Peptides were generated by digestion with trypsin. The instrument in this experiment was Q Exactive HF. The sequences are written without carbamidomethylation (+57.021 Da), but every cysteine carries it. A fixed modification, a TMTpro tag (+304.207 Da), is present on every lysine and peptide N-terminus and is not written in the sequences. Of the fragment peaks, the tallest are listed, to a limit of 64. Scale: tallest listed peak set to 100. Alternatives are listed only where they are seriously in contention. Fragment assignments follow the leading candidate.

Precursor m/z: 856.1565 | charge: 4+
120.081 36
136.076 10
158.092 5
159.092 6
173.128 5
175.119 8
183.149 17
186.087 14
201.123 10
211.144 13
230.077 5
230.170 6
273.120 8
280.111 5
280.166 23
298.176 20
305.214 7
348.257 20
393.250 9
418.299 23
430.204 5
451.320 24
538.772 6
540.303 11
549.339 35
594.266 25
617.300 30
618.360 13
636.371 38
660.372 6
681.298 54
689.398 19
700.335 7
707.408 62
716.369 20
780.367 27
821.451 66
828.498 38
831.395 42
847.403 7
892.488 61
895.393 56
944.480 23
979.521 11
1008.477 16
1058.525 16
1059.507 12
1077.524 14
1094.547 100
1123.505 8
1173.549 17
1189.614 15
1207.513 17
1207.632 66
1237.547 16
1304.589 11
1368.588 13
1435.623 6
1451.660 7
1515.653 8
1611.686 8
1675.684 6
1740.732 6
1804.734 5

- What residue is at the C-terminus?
  That is arginine (R).

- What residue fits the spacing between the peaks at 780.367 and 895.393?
  Gap: 115.026 | Match: aspartate (D) | Residue mass: 115.027

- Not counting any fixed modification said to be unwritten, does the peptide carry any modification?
  Reportable modification: yes; oxidation on M26.

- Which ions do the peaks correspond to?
  120.08 -> immonium F, 158.09 -> y1-NH3, 173.13 -> int. LS-CO, 175.12 -> y1, 183.15 -> int. LP-CO, 186.09 -> int. AN, 201.12 -> int. LS, 211.14 -> int. LP, 230.08 -> int. ND, 273.12 -> int. SAN, 280.17 -> int. PLS-H2O, 298.18 -> int. PLS, 305.21 -> intact tag, 418.30 -> b1, 540.30 -> int. PLSIE, 549.34 -> b2, 594.27 -> y5, 617.30 -> y6-CH4SO, 618.36 -> b3-H2O, 636.37 -> b3, 681.30 -> y6, 689.40 -> b4-H2O, 700.34 -> int. PLSIEC, 707.41 -> b4, 716.37 -> y7-CH4SO, 780.37 -> y7, 821.45 -> b5, 831.40 -> y8-CH4SO, 892.49 -> b6, 895.39 -> y8, 944.48 -> y9-CH4SO, 979.52 -> b7, 1008.48 -> y9, 1059.51 -> y10-CH4SO, 1077.52 -> b8-NH3, 1094.55 -> b8, 1123.51 -> y10, 1173.55 -> y11-CH4SO, 1189.61 -> b9-H2O, 1207.63 -> b9, 1237.55 -> y11, 1304.59 -> y12-CH4SO, 1368.59 -> y12, 1451.66 -> y13-CH4SO, 1515.65 -> y13, 1611.69 -> y14-CH4SO, 1675.68 -> y14, 1740.73 -> y15-CH4SO, 1804.73 -> y15

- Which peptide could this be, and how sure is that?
  LMSANASDLPLSIECFMNDIDVSGTM(ox)NR (99%)